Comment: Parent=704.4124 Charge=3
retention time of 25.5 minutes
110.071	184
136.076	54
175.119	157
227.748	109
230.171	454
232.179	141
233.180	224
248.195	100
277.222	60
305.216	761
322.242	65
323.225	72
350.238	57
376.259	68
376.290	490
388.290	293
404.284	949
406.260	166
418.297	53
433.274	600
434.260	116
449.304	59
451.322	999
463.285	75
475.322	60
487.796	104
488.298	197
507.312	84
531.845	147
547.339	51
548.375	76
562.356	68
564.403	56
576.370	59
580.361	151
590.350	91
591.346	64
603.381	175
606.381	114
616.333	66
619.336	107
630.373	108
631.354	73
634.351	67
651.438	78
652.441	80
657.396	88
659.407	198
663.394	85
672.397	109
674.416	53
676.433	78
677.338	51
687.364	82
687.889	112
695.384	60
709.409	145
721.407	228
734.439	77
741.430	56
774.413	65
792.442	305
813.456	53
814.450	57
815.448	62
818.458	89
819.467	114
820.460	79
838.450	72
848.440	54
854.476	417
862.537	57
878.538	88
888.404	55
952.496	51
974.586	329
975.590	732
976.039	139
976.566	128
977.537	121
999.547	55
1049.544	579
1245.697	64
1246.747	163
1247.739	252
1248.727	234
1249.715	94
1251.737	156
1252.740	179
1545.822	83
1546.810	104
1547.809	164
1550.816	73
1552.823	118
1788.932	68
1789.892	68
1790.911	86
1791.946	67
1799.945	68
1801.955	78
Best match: (+304.21)-VPEK(+304.21)PNEEEK(+304.21) (confidence 99%)
PTMs: a TMTpro tag on the N-terminus, a TMTpro tag on K4 and a TMTpro tag on K10; Calculated mass: 2110.2092 Da; Precursor error: +2.9 ppm; Explained intensity: 34%; Cleavages seen: 8 of 9; Protein match: Transcriptional repressor RHIT (ZNF205, O95201); Residues whose order the peaks leave open: P2-E3
Matched peaks:
451.322: y1+
580.361: y2+
709.409: y3+
838.450: y4+
952.496: y5+
1049.544: y6+
741.430: y7++
854.476: y9++
404.284: b1+
630.373: b3+
531.845: b4++
562.356: y2-H2O+
376.290: a1+
659.407: internal-PEK(+304.21)
999.547: internal-PEK(+304.21)PNE
305.216: cleaved tag

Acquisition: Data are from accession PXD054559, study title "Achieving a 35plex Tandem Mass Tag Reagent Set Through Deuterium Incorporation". Biological source: Homo sapiens. Sample details: material: cells. Protease used: trypsin. The fragmentation method was HCD.